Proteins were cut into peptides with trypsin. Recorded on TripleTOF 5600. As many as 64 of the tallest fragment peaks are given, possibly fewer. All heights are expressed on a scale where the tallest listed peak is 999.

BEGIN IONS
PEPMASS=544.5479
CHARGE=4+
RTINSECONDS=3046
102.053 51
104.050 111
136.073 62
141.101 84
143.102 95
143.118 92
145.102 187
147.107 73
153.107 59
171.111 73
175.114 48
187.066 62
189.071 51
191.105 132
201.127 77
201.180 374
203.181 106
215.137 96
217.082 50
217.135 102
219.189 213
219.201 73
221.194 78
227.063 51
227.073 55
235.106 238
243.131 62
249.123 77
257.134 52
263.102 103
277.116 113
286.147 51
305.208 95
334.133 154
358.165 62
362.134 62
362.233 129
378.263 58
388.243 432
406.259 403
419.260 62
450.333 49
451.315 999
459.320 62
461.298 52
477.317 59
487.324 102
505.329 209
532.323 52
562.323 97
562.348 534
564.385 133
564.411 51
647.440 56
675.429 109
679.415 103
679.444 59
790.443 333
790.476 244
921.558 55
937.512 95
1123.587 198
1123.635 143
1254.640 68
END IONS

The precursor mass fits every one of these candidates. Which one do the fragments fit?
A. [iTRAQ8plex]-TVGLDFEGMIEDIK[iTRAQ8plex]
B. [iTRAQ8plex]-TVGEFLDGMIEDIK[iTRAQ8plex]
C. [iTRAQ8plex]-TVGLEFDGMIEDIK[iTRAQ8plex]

[iTRAQ8plex]-TVGLDFEGMIEDIK[iTRAQ8plex], labeled A. The number of matched b and y ions is 11 for A, 8 for B and 9 for C.

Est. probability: 99%
Ion assignments: 451.315 is y1 | 564.411 is y2 | 921.558 is y5 | 406.259 is b1 | 505.329 is b2 | 562.348 is b3 | 675.429 is b4 | 790.476 is b5 | 937.512 is b6 | 1123.587 is b8 | 1254.640 is b9 | 487.324 is b2-H2O | 378.263 is a1 | 647.440 is a4 | 102.053 is immonium E | 104.050 is immonium M